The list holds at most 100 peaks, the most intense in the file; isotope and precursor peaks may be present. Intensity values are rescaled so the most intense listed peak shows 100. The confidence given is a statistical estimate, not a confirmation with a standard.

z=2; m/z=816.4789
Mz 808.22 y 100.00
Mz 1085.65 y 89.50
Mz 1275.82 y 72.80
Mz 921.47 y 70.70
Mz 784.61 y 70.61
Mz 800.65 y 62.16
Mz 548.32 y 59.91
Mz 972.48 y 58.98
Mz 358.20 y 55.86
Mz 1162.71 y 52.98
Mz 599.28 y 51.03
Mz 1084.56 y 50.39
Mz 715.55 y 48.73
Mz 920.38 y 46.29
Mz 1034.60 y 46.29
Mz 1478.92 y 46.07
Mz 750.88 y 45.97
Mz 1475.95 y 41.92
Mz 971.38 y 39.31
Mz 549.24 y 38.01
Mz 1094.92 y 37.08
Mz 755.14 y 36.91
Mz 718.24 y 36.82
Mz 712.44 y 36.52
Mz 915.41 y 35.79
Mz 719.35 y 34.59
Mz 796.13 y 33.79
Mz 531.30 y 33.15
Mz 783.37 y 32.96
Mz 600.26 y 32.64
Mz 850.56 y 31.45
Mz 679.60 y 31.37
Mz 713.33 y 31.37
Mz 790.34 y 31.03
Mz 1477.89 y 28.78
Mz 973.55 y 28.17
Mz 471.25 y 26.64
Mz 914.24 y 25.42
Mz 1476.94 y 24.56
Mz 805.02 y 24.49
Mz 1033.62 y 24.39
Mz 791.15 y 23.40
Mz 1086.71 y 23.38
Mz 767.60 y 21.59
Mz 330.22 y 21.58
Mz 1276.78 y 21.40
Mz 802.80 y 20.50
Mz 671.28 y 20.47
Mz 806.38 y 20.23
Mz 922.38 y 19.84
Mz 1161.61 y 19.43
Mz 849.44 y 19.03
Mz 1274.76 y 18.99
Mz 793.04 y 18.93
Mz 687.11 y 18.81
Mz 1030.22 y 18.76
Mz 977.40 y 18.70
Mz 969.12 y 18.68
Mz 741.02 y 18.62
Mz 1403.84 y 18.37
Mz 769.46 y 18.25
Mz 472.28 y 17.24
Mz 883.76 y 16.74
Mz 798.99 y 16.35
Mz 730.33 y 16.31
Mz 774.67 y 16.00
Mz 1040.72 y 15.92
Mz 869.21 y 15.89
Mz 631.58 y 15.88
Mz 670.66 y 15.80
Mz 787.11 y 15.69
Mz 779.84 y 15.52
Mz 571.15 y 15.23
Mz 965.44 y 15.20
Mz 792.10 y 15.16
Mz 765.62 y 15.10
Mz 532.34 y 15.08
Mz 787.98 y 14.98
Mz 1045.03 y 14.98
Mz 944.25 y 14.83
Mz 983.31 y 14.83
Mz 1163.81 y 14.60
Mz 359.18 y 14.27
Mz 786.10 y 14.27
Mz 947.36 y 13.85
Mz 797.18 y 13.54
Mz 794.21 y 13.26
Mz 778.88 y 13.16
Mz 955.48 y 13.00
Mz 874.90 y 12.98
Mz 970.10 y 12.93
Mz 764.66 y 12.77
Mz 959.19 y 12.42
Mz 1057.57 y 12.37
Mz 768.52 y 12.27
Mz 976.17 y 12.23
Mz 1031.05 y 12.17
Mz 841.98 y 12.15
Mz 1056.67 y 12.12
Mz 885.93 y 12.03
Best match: [TMT6plex]-QLQIAMGIPLYR - 0.99
PTMs: a TMT 6/10/11-plex tag on the N-terminus
Elemental formula: C72[13C]4H127N18[15N]O18S
Calculated monoisotopic mass: 1630.9432 Da
Explained intensity: 24%
Protein: Acetyl-CoA carboxylase 1 (ACACA, Q13085)
Location: 461-472
Neutral mass: 1630.943 Da
Order not fixed by the main ion series: P9-R12
Marked peaks: 330.22 (a1), 358.20 (b1), 359.18 (b1 iso1), 471.25 (b2), 548.32 (y4), 599.28 (b3), 712.44 (b4), 718.24 (y6), 783.37 (b5), 808.22 (parent-NH3^2+), 849.44 (y7), 920.38 (y8), 971.38 (b7), 1033.62 (y9), 1084.56 (b8), 1161.61 (y10), 1274.76 (y11)

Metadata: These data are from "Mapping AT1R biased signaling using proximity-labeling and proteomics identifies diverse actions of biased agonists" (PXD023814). Sampled organism(s): Homo sapiens. Sample conditions: material: cells (streptavidin-enriched proximity-labeled proteins); genotype: doxycycline-inducible AT1R-APEX overexpression; extract: biotin-streptavidin enrichment; method: TMT multiplexed labeling, Orbitrap. Digestion protease: trypsin. The spectra were recorded with CID fragmentation. Fragment tolerance: 0.5 m/z.